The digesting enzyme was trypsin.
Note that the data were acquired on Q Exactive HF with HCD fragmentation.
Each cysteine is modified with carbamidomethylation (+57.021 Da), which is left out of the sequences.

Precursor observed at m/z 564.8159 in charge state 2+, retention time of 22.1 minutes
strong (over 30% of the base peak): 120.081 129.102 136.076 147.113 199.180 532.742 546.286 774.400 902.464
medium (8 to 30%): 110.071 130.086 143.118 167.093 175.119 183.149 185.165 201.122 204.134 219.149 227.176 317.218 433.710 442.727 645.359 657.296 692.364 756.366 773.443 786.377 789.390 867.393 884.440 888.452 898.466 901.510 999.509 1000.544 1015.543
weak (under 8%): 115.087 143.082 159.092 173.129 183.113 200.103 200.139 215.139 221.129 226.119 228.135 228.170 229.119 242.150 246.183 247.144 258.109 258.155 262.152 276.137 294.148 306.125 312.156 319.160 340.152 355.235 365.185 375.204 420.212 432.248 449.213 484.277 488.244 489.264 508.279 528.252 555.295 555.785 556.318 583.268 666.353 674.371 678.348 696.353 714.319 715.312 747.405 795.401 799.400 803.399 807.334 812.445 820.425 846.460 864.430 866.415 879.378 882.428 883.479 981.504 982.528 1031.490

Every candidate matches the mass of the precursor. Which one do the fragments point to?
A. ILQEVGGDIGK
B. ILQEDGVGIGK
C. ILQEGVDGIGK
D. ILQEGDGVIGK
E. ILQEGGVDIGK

The peptide is ILQEVGGDIGK (A). Matching b and y ions: 15 for A, 12 for B, 13 for C, 12 for D and 13 for E.

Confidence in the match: 99%
Assigned peaks: 129.102 = y1-18, 130.086 = y1-17, 147.113 = y1, 199.180 = a2, 204.134 = y2, 227.176 = b2, 317.218 = y3, 355.235 = b3, 432.248 = y4, 442.727 = y9-18^2, 484.277 = b4, 489.264 = y5, 508.279 = y10^2, 546.286 = y6, 645.359 = y7, 774.400 = y8, 884.440 = y9-18, 902.464 = y9, 982.528 = b10, 1015.543 = y10